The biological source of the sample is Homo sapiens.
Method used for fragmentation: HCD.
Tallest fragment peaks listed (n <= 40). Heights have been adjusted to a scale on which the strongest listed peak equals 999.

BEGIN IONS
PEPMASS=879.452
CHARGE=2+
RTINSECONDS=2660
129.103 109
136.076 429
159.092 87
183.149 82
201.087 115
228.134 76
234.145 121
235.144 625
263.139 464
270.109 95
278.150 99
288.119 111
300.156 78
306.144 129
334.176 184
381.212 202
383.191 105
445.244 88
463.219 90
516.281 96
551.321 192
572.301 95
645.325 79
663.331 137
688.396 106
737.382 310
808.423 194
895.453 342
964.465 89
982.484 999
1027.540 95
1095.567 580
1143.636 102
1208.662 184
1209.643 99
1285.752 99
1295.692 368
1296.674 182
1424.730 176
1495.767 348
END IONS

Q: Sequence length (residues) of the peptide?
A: Number of residues: 17.

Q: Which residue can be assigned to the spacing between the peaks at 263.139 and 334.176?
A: A residue mass of 71.037, that of alanine (A), matches the observed gap of 71.037.

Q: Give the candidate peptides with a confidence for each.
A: YVAESLISSAGEGLFSK
Est. probability: 0.99
Alternative assignments: n/a

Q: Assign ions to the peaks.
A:
ion	m/z
y(10)	982.484
a(2)	235.144
y(11)	1095.567
b(2)	263.139
imm Y	136.076
y(13)	1295.692
y(15)	1495.767
y(9)	895.453
y(7)	737.382
y(3)	381.212
y(8)	808.423
y(5)	551.321
y(12)	1208.662
b(3)	334.176
y(14)	1424.730
b(6)	663.331
y(2)	234.145
int. AE	201.087
int. AES	288.119
y(1)-H2O	129.103
int. AES-H2O	270.109
b(4)	463.219
y(10)-H2O	964.465
b(6)-H2O	645.325
int. VAE	300.156

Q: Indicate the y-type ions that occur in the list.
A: y2, y3, y5, y7, y8, y9, y10, y11, y12, y13, y14 and y15.

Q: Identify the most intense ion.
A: The ion y(10) accounts for m/z 982.484: the last 10 residues (SSAGEGLFSK), charge 1+.